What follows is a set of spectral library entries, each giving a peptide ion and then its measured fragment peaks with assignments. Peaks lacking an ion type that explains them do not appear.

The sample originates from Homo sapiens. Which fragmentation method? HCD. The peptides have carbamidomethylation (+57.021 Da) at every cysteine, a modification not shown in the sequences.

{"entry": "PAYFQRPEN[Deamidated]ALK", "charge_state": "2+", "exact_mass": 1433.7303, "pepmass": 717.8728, "mz": [101.071,120.081,129.102,130.086,136.075,141.102,147.112,157.133,169.097,185.128,260.196,331.233,332.159,446.260,633.825,672.355,709.361,763.385,828.457,956.513,989.486,1103.580,1104.510,1175.542,1260.643,1261.642,1266.645,1288.633,1337.690], "RelativeIntensity": [11,18,83,52,44,67,99,16,100,11,35,47,27,18,19,16,12,17,13,13,15,23,52,29,11,13,19,13,11], "annotation": ["imm Q","imm F","y1-H2O","y1-NH3","imm Y","a2","y1","internal-AL-CO","b2","internal-AL","y2","y3","b3","y4","y10 2+","y6","prec-NH3 2+","b6","y7","y8","b8","y9","b9","b10","a11","a11 isotope","y10","b11","y11"]}
Confidence in the match: almost certain